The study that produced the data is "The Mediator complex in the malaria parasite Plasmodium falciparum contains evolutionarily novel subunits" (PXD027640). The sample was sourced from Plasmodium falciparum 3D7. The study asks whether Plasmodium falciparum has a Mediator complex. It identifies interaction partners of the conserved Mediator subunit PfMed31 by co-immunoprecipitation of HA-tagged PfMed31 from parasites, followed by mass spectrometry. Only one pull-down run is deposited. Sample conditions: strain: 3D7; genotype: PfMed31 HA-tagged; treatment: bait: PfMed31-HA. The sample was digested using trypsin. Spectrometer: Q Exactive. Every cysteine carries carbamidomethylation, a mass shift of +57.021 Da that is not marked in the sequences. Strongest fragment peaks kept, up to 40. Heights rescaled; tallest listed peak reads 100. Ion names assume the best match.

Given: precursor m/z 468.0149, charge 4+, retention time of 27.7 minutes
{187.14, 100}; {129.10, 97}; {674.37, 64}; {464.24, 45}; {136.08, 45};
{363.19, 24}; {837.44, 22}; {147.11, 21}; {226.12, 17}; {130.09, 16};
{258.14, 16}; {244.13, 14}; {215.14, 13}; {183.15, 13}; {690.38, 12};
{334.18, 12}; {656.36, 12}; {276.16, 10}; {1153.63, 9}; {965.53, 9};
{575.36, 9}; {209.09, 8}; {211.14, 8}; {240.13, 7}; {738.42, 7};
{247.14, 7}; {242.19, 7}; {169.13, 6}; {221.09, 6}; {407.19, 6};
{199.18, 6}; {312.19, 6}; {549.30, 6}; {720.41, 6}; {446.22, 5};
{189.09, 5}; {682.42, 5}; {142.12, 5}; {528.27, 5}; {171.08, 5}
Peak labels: y1 +K 147.11 | y2 +E 276.16 | y3 +S 363.19 | y4 +T 464.24 | y6 +PL 674.37 | y7 +Y 837.44 | y8 +K 965.53 | b2 +TL 215.14 | y1-H2O 129.10 | y1-NH3 130.09 | y2-H2O 258.14 | y4-H2O 446.22 | y6-H2O 656.36 | a2 187.14 | int. TS-H2O 171.08 | int. PL-CO 183.15 | int. TS 189.09 | int. PL 211.14 | int. YG 221.09 | int. IK 242.19 | int. DK 244.13 | int. PLT 312.19 | int. YGL 334.18 | int. DKY 407.19 | int. PLTSE 528.27 | imm. Y 136.08
Best candidate: TLDKYGLIKYPLTSEK
P(correct): 99%
Lower-ranked matches: none found
Theoretical neutral mass: 1868.0295 Da | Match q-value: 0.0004 | Protein: 60S ribosomal protein L23 (PF3D7_1323400, Q8IE82) | Protein positions: 104-119 | Protein's organism: Plasmodium falciparum | Observed mass: 1868.030 Da